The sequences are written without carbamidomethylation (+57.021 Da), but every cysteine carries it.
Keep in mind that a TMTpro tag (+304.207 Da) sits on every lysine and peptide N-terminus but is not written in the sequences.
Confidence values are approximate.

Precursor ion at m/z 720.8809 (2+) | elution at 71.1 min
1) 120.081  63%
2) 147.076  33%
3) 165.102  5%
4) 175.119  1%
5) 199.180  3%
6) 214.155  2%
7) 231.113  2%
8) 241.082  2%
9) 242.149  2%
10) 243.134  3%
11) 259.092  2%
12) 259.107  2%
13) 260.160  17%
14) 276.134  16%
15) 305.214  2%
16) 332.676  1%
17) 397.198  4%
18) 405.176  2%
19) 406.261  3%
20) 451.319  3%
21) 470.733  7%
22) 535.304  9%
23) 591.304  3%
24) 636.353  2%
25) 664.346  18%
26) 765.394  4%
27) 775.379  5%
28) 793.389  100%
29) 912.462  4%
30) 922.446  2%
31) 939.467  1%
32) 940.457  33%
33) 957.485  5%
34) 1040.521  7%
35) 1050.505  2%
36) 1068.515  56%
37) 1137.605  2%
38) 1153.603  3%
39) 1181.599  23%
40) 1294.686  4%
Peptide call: TEEEFQLLQ, 0.99
Mods: only the fixed ones
Monoisotopic mass: 1439.7469 Da
Precursor error: +0.3 ppm
Cleavages seen: 8 of 8
Protein's organism: Mus musculus
Peak labels:
ion	m/z
y1	147.076
y2	260.160
b1	406.261
b2	535.304
b3	664.346
b4	793.389
b5	940.457
b6	1068.515
b7	1181.599
b8	1294.686
y2-H2O	242.149
y2-NH3	243.134
b4-H2O	775.379
b5-H2O	922.446
b6-H2O	1050.505
a3	636.353
a4	765.394
a5	912.462
a6	1040.521
a7	1153.603
EE-H2O internal	241.082
EE internal	259.092
FQ internal	276.134
EFQ internal	405.176
imm F	120.081
cleaved tag	305.214

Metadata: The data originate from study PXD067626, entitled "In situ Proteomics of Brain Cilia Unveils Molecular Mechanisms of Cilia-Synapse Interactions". The sample was sourced from Mus musculus. Conditions of this sample: extract: streptavidin-enriched biotinylated proteins; fraction: fraction 1. Protease for the digest: trypsin. Ions fragmented via HCD.